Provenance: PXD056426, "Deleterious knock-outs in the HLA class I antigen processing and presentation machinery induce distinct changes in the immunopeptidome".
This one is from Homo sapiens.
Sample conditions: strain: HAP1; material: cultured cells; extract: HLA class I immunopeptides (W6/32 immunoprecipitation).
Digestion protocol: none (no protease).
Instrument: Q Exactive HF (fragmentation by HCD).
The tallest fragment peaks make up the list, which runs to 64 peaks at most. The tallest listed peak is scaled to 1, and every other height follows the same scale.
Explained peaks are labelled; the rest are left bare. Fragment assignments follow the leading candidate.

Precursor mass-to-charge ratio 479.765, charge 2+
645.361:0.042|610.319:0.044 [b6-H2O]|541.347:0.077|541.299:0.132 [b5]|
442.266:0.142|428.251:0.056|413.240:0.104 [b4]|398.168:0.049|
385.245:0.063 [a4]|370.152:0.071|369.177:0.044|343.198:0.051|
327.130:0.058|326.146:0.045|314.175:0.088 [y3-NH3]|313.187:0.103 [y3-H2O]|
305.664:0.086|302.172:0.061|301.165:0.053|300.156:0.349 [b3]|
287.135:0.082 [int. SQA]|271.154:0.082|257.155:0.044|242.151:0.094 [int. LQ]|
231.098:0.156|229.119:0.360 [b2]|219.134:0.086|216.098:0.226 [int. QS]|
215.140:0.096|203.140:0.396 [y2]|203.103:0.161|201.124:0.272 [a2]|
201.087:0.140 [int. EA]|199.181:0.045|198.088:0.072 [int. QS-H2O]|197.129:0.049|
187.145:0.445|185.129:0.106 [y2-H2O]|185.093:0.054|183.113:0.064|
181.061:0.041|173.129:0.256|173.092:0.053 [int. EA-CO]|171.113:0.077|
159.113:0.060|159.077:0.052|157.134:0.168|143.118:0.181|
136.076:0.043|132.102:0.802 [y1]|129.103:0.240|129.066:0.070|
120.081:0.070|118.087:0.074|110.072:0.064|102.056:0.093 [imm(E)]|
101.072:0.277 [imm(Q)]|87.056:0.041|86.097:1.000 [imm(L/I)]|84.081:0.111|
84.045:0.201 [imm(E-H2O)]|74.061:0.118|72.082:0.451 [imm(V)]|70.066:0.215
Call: VEALQSQAL, probability 0.99
Mods: none
Chemical formula: C41H71N11O15
Bond coverage: 6 of 8
Species: Homo sapiens
Precursor neutral mass: 957.515 Da
Residues the ladder does not order: V1-E2, S6-Q7